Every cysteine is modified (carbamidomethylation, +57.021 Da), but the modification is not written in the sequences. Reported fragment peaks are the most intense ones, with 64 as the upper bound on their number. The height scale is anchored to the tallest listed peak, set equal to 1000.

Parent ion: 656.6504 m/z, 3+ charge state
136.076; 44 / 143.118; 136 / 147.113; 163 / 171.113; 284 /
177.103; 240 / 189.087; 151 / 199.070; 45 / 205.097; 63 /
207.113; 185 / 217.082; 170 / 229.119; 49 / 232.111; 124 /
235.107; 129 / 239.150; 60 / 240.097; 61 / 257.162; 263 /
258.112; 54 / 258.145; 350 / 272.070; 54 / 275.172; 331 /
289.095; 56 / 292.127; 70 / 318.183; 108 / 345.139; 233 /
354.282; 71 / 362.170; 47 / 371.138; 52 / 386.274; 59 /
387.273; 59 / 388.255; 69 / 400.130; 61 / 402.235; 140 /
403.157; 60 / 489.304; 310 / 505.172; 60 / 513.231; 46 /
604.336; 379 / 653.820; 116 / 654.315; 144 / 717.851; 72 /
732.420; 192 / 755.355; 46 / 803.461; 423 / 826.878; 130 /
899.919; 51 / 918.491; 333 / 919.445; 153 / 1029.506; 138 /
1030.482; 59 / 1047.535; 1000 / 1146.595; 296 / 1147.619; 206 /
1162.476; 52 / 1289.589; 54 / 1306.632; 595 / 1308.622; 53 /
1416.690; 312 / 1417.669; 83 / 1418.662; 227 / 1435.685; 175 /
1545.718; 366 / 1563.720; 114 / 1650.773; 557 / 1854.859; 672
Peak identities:
147.113,y1 +K
275.172,y2 +Q
388.255,y3 +I
489.304,y4 +T
604.336,y5 +D
732.420,y6 +K
803.461,y7 +A
402.235,y7^2+
918.491,y8 +D
1047.535,y9 +E
1146.595,y10 +V
1306.632,y11 +C
653.820,y11^2+
717.851,y12^2+ +Q
1563.720,y13 +E
1650.773,y14 +S
1854.859,y16 +GF
171.113,b2 +LG
318.183,b3 +F
257.162,y2-H2O
258.145,y2-NH3
1416.690,y12-H2O
1417.669,y12-NH3
1545.718,y13-H2O
143.118,a2
177.103,internal GF-CO
189.087,internal SE-CO
199.070,internal SE-H2O
205.097,internal GF
207.113,internal FS-CO
217.082,internal SE
229.119,internal VE
235.107,internal FS
289.095,internal QC
292.127,internal GFS
345.139,internal SEQ
505.172,internal SEQC
Shortlist: {"LGFSEQCVEDAKDTIQK": 0.99}
Modifications: only the fixed ones
Calculated mass: 1966.9306 Da
Precursor mass error: -0.6 ppm
Matched intensity: 80%
Cleavages seen: 16 of 16
Precursor neutral mass: 1966.929 Da
Residues the ladder does not order: none

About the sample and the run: Taxonomy: Verticillium dahliae JR2. Recorded for this sample: strain: JR2; material: mycelium; medium: potato dextrose medium; time: 72 h growth; extract: GFP-Trap affinity pull-down. The digest was prepared with trypsin. The mass spectrometer was Q Exactive HF. Note that fragments of known charge are reported as if singly charged.